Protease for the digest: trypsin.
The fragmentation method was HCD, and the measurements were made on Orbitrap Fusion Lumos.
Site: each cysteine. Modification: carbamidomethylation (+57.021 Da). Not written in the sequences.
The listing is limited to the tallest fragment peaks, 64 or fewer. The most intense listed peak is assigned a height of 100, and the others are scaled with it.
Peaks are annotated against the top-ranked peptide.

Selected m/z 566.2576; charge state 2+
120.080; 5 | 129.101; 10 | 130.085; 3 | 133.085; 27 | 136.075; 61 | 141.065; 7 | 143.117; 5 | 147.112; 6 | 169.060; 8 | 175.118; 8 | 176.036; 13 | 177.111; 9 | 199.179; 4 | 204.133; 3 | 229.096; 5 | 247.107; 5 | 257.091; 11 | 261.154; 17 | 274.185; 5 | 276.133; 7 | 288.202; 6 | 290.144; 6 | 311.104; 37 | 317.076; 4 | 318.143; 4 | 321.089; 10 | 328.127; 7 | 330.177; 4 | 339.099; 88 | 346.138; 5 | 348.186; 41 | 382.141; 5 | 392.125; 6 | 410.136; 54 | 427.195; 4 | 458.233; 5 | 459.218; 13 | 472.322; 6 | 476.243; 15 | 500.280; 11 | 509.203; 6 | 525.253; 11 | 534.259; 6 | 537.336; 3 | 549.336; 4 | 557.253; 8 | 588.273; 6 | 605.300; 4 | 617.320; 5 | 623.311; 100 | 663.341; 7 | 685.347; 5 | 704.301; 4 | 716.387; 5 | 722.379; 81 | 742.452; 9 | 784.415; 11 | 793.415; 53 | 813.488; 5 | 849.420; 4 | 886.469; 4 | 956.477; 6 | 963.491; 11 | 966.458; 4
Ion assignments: 147.112 -> y1, 204.133 -> y2, 261.154 -> y3, 348.186 -> y4, 476.243 -> y5, 623.311 -> y6, 722.379 -> y7, 793.415 -> y8, 956.477 -> y9, 176.036 -> b1, 339.099 -> b2, 410.136 -> b3, 509.203 -> b4, 129.101 -> y1-18, 130.085 -> y1-17, 330.177 -> y4-18, 458.233 -> y5-18, 459.218 -> y5-17, 605.300 -> y6-18, 321.089 -> b2-18, 346.138 -> b3-64, 392.125 -> b3-18, 311.104 -> a2, 382.141 -> a3, 534.259 -> precursor-64^2+, 557.253 -> precursor-18^2+, 276.133 -> internal FQ, 120.080 -> Imm-F, 136.075 -> Imm-Y
Ranked matches:
1) [Formyl]-M[Oxidation]YAVFQSGGK (probable)
PTMs: formylation on the N-terminus and oxidation on M1
Precursor error: -5.3 ppm
Bond coverage: 9 of 9
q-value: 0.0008
Order taken from the database: none